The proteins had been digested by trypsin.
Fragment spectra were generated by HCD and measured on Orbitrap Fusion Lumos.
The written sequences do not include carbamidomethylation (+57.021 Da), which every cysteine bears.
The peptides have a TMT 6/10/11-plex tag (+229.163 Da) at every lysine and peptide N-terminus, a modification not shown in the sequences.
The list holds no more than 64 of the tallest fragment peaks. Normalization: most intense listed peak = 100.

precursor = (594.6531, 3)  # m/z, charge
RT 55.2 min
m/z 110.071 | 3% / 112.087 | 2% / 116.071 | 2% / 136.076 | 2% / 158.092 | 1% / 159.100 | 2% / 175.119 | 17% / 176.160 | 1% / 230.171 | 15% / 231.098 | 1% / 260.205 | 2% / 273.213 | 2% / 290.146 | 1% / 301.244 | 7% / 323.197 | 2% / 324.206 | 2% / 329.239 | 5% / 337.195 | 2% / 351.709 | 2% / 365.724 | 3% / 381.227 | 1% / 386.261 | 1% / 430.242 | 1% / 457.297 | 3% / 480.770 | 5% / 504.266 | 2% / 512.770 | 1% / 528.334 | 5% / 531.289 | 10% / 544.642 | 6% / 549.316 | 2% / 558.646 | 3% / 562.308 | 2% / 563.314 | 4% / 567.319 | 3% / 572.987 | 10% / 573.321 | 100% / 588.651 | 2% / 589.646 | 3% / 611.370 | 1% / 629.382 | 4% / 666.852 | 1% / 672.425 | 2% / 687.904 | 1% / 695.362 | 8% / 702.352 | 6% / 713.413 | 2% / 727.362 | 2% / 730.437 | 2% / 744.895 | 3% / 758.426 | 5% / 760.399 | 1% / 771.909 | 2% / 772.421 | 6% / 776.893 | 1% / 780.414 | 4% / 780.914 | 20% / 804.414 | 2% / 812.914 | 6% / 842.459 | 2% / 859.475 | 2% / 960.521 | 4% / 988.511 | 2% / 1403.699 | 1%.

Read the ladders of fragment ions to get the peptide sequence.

Neutral mass 1780.937 Da (precursor m/z 594.6531, 3+).

b series | from N-terminus | start H+ (1.007):
b1 329.239: +328.232 = V with the terminal +229.16
b2 386.261: +57.022 = G
b3 457.297: +71.036 = A
b4 528.334: +71.037 = A
b5 629.382: +101.048 = T
b6 758.426: +129.044 = E
b7 859.475: +101.049 = T
b8 988.511: +129.036 = E
From the end of the b ladder to the whole peptide (MH+, less water): 775.42 = unidentified residues

Combined: VGAATETE{775.42}. These steps give only the mass of each gap.

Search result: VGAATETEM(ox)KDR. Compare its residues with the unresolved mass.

M(ox)K(tmt)DR accounts for the 775.42 gap (calc. 775.421).
Its calculated mass is 1780.939 Da, and the precursor gives 1780.937.

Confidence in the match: 0.99
Labelled peaks:
| m/z | ion |
|---|---|
| 175.119 | y1 +R |
| 290.146 | y2 +D |
| 324.206 | y3++ +K |
| 512.770 | y6++ +TEM(ox) |
| 727.362 | y11++ |
| 329.239 | b1 +V |
| 386.261 | b2 +G |
| 457.297 | b3 +A |
| 528.334 | b4 +A |
| 629.382 | b5 +T |
| 758.426 | b6 +E |
| 859.475 | b7 +T |
| 988.511 | b8 +E |
| 804.414 | b11++ +M(ox)KD |
| 158.092 | y1-NH3 |
| 480.770 | y6-CH4SO++ |
| 695.362 | y11-CH4SO++ |
| 611.370 | b5-H2O |
| 301.244 | a1 |
| 730.437 | a6 |
| 960.521 | a8 |
| 573.321 | parent-CH4SO+++ |
| 588.651 | parent-H2O+++ |
| 112.087 | imm R-NH3 |
| 230.171 | tag ion |